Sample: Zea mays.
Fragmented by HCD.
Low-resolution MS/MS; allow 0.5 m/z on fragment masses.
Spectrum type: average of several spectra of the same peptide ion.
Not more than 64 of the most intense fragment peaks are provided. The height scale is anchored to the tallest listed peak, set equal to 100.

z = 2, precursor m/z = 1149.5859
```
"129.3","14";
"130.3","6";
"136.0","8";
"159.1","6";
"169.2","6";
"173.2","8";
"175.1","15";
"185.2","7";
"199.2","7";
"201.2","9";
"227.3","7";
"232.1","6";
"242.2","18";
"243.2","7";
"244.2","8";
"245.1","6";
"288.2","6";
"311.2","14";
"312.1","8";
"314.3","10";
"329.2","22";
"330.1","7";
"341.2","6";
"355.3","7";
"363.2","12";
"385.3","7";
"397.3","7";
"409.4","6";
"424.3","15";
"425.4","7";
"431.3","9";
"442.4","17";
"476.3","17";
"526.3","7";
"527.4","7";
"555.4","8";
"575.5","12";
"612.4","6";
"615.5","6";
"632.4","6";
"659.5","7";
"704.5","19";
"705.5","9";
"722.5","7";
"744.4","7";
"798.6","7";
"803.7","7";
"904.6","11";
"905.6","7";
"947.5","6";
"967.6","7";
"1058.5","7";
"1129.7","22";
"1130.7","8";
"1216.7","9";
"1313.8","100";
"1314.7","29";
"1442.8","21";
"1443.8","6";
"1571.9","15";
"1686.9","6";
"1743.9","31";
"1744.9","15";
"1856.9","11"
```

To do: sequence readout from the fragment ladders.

The uncharged mass of the precursor at m/z 1149.5859 (2+) is 2297.157 Da.

Take water plus a proton (19.018) as the start and read the y series from the C-terminus:
y1 175.1: +156.1 = R
y2 232.1: +57.0 = G
y3 363.2: +131.1 = M
y4 476.3: +113.1 = L/I
y5 575.5: +99.2 = V
y6 704.5: +129.0 = E
y7 803.7: +99.2 = V
y8 904.6: +100.9 = T
y10 1129.7: +225.1 = a mass that would fit K/Q + P
y11 1216.7: +87.0 = S
y12 1313.8: +97.1 = P
y13 1442.8: +129.0 = E
y14 1571.9: +129.1 = E
y15 1686.9: +115.0 = D
y16 1743.9: +57.0 = G
y17 1856.9: +113.0 = L/I
Going from the last y ion to the whole peptide (MH+): 441.3 = residues not identified by this step

b ions in order from the N-terminus, measured from a proton (1.007):
b2 242.2: +241.2 = a mass that would fit K/Q + L/I
b3 329.2: +87.0 = S
b4 442.4: +113.2 = L/I
b5 555.4: +113.0 = L/I
b6 612.4: +57.0 = G

That gives {241.2}SLLGDEEPS{225.1}TVEVLMGR; these steps do not settle the rest. Any L could be I.

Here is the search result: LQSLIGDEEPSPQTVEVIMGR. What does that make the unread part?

241.2 Da is LQ, whose residues add up to 241.143.
225.1 Da is PQ, whose residues add up to 225.111.
Total: 2297.157 Da calculated, 2297.157 Da from the precursor.

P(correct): 0.99
Annotation:
175.1 y1
232.1 y2
242.2 b2
311.2 b3-H2O
329.2 b3
363.2 y3
424.3 b4-H2O
442.4 b4
476.3 y4
555.4 b5
575.5 y5
612.4 b6
704.5 y6
705.5 y6 13C
803.7 y7
904.6 y8
905.6 y8 13C
967.6 b9-H2O
1129.7 y10
1130.7 y10 13C
1216.7 y11
1313.8 y12
1314.7 y12 13C
1442.8 y13
1443.8 y13 13C
1571.9 y14
1686.9 y15
1743.9 y16
1744.9 y16 13C
1856.9 y17